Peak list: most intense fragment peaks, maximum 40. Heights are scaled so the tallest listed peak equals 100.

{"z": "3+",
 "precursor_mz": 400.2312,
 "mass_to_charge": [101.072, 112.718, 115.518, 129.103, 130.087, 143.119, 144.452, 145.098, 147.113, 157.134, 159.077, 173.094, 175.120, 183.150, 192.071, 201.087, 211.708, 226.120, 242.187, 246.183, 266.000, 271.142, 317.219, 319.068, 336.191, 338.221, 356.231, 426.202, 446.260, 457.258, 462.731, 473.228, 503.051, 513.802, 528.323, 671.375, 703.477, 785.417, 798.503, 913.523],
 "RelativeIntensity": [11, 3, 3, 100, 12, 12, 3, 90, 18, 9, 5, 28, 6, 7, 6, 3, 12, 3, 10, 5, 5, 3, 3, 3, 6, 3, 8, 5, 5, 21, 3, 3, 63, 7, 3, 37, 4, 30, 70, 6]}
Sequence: TAIKNPQEAVK
Certainty: 0.99
Modifications: none
Share of listed intensity explained: 65%
Protein match: Ribose import ATP-binding protein RbsA (rbsA, P36947)
Taxon: Bacillus subtilis
Neutral mass: 1197.672 Da
Residues the ladder does not order: T1-A2, P6-Q7
Peak identities: {"y(1)": 147.113, "y(2)": 246.183, "y(3)": 317.219, "y(4)": 446.260, "y(6)": 671.375, "y(6)++": 336.191, "y(7)": 785.417, "y(8)": 913.523, "y(8)++": 457.258, "y(9)++": 513.802, "b(2)": 173.094, "b(5)": 528.323, "y(1)-H2O": 129.103, "y(1)-NH3": 130.087, "a(2)": 145.098, "int EA": 201.087, "int PQ": 226.120, "int IK": 242.187, "int IKN": 356.231, "int PQEA": 426.202, "immonium Q": 101.072}

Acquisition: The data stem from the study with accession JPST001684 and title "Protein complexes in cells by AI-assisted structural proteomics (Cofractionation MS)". The sample was taken from Bacillus subtilis subsp. subtilis str. 168. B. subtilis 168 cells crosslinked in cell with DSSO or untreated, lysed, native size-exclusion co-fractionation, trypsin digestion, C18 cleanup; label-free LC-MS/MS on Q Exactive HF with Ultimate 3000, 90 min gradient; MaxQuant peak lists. Experimental condition: strain: 168. The digestion used trypsin.